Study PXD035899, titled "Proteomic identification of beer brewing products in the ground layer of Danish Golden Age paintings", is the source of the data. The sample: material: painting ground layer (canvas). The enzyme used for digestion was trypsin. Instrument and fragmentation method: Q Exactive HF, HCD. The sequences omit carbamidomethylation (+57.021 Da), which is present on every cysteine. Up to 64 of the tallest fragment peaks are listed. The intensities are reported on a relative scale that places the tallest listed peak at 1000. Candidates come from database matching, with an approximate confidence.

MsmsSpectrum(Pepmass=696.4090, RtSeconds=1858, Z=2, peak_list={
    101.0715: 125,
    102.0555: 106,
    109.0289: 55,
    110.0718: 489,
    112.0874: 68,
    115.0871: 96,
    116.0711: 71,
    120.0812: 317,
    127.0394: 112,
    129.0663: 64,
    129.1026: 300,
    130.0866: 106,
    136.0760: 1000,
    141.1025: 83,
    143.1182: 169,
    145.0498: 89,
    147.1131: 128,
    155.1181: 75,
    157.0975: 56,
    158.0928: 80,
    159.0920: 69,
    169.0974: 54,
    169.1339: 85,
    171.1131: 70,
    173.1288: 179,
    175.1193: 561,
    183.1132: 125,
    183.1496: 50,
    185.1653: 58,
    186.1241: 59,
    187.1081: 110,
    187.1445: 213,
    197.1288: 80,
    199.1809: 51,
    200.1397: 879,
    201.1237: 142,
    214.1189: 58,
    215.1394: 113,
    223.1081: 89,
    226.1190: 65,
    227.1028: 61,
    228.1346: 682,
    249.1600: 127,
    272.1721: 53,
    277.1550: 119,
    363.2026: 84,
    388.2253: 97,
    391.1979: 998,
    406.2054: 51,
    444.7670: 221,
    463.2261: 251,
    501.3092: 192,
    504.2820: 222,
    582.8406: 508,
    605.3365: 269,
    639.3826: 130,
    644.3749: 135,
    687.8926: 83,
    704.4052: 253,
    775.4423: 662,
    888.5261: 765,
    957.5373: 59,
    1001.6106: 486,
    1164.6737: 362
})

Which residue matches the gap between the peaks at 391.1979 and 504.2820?
Spacing 113.0841 -> leucine or isoleucine (L/I), residue mass 113.0841.

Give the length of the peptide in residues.
A total of 13 residues.

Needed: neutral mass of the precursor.
Applying (m/z − 1.00728) × 2 yields 1390.803 Da.

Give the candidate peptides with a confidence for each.
NLYIIAVK(+14.02)GSGSR
Estimated confidence: fairly high, 90%

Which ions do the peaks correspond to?
136.0760 -> Y immonium, 391.1979 -> b3, 200.1397 -> a2, 888.5261 -> y9, 228.1346 -> b2, 775.4423 -> y8, 175.1193 -> y1, 582.8406 -> y11 2+, 1001.6106 -> y10, 1164.6737 -> y11, 605.3365 -> y6, 704.4052 -> y7, 463.2261 -> y5, 504.2820 -> b4, 444.7670 -> y9 2+, 501.3092 -> y10 2+, 143.1182 -> int AV-CO, 639.3826 -> y12 2+, 249.1600 -> int LY-CO, 277.1550 -> int LY, 388.2253 -> y8 2+, 363.2026 -> a3, 687.8926 -> prec-NH3 2+, 158.0928 -> y1-NH3, 171.1131 -> int AV, 112.0874 -> R-NH3 immonium, 406.2054 -> y4

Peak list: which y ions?
y1, y4, y5, y6, y7, y8, y9, y10, y11 and y12.

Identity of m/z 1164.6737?
The m/z 1164.6737 peak is y11, meaning the last 11 residues (YIIAVKGSGSR), charge 1+.